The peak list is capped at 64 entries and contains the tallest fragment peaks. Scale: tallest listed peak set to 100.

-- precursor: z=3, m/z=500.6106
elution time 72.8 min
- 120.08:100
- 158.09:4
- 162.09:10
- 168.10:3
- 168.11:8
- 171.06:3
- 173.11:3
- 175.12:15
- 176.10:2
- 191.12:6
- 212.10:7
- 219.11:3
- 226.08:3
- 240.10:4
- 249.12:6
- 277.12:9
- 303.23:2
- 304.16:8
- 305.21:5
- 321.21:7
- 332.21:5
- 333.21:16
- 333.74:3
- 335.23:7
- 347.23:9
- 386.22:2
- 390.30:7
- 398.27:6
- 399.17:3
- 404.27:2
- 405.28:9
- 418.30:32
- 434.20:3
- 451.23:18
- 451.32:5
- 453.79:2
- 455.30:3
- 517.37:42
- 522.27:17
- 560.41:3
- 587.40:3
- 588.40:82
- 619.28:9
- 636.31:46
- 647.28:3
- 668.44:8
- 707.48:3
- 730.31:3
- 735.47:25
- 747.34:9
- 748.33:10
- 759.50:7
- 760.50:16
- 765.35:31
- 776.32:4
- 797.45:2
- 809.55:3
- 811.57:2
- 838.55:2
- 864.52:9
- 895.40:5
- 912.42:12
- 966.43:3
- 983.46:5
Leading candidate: [TMTpro]-IVAFENAFER, probability 99%
Modified residues: a TMTpro tag on the N-terminus
Elemental formula: C63[13C]7H107N15[15N]2O19
Monoisotopic mass: 1498.8105 Da
Precursor mass error: -0.3 ppm
Intensity explained: 75%
Protein match: General vesicular transport factor p115 (Uso1, Q9Z1Z0)
Location: 203-212
Organism: Mus musculus
Peak labels: 175.12 -> y1, 304.16 -> y2, 451.23 -> y3, 522.27 -> y4, 636.31 -> y5, 765.35 -> y6, 912.42 -> y7, 983.46 -> y8, 418.30 -> b1, 517.37 -> b2, 588.40 -> b3, 735.47 -> b4, 864.52 -> b5, 158.09 -> y1-NH3, 434.20 -> y3-NH3, 619.28 -> y5-NH3, 747.34 -> y6-H2O, 748.33 -> y6-NH3, 895.40 -> y7-NH3, 966.43 -> y8-NH3, 390.30 -> a1, 560.41 -> a3, 707.48 -> a4, 191.12 -> internal AF-CO, 219.11 -> internal AF, 249.12 -> internal FE-CO, 277.12 -> internal FE, 120.08 -> imm. F, 305.21 -> cleaved tag

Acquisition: The sample under study is from Mus musculus. The proteins underwent trypsin digestion. Fragmentation mode: HCD.